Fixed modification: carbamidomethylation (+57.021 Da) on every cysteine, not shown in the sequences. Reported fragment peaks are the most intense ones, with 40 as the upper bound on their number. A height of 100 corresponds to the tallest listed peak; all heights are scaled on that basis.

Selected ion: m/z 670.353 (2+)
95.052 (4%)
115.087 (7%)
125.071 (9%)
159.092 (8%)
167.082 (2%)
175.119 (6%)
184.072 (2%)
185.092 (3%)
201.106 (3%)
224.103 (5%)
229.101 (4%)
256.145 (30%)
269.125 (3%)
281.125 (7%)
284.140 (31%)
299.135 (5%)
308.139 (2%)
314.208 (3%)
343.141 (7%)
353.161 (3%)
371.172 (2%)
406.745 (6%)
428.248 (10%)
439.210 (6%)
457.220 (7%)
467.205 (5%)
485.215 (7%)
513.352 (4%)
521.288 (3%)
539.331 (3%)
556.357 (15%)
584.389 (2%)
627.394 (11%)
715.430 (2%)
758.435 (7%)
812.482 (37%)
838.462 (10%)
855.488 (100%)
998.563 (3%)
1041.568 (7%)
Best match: GGSPWPMAPK[Carbamyl]LR (0.85)
Chemical formula: C60H94N18O15S; Monoisotopic mass: 1338.6867 Da; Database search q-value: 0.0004; Organism: Candidatus Nitrospira; Precursor neutral mass: 1338.691 Da; Residues whose order the peaks leave open: G1-P4, P9-L11
Identified fragments:
159.092 immonium W
167.082 internal SP-H2O
175.119 y1
184.072 b3-H2O
185.092 internal SP
201.106 internal PM-CO
229.101 internal PM
256.145 internal PW-CO
281.125 b4-H2O
284.140 internal PW
299.135 b4
353.161 internal SPW-H2O
371.172 internal SPW
428.248 y7²⁺
457.220 a5
467.205 b5-H2O
485.215 b5
521.288 y8²⁺
539.331 y4-NH3
556.357 y4
627.394 y5
758.435 y6
838.462 y7-NH3
855.488 y7
1041.568 y8

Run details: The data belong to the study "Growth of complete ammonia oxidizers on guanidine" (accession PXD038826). organism=Candidatus Nitrospira inopinata. Proteomics of the comammox bacterium Nitrospira inopinata grown on guanidine or ammonium as sole substrate. The design compares protein expression between the two substrate treatments, with replicate cultures. Protein digestion was performed with trypsin. MS instrument: Q Exactive HF | fragmentation: HCD.